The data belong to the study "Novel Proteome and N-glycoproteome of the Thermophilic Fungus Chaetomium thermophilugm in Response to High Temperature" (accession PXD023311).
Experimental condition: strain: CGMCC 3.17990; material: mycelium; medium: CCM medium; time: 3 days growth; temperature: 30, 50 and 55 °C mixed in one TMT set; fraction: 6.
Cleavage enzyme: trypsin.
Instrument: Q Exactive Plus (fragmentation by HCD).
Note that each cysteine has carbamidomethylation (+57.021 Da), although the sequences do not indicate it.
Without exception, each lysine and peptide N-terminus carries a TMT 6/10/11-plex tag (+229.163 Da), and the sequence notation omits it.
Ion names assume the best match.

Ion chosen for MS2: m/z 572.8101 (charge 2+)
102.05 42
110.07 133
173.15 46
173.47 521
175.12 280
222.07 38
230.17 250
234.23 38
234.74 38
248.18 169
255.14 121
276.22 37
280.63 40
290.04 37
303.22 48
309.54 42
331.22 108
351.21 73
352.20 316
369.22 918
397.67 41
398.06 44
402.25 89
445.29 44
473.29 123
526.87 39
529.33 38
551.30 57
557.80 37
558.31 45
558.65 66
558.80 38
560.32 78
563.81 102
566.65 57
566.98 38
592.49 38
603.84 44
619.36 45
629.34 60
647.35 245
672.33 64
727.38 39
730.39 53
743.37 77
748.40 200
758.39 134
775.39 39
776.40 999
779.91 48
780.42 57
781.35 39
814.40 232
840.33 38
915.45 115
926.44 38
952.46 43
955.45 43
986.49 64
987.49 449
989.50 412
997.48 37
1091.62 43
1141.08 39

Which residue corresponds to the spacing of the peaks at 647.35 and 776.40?
The separation is 129.05, consistent with glutamate (E) at residue mass 129.04.

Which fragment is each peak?
175.12 = y1 +R; 369.22 = y3 +PP; 672.33 = y6 +SSE; 743.37 = y7 +A; 814.40 = y8 +A; 331.22 = b1 +T; 402.25 = b2 +A; 473.29 = b3 +A; 560.32 = b4 +S; 647.35 = b5 +S; 776.40 = b6 +E; 255.14 = y2-NH3; 351.21 = y3-H2O; 352.20 = y3-NH3; 629.34 = b5-H2O; 758.39 = b6-H2O; 303.22 = a1; 445.29 = a3; 619.36 = a5; 748.40 = a6; 563.81 = precursor-H2O 2+; 102.05 = imm(E); 230.17 = cleaved tag

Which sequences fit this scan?
TAASSEPPR [99%]

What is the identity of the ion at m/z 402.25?
Ion: b2. m/z: 402.25. Corresponds to the first 2 residues (TA), charge 1+.

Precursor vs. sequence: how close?
With a calculated m/z of 572.8116, the error comes to -2.7 ppm.

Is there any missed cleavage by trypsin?
No.

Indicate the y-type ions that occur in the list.
y1, y3, y6, y7 and y8.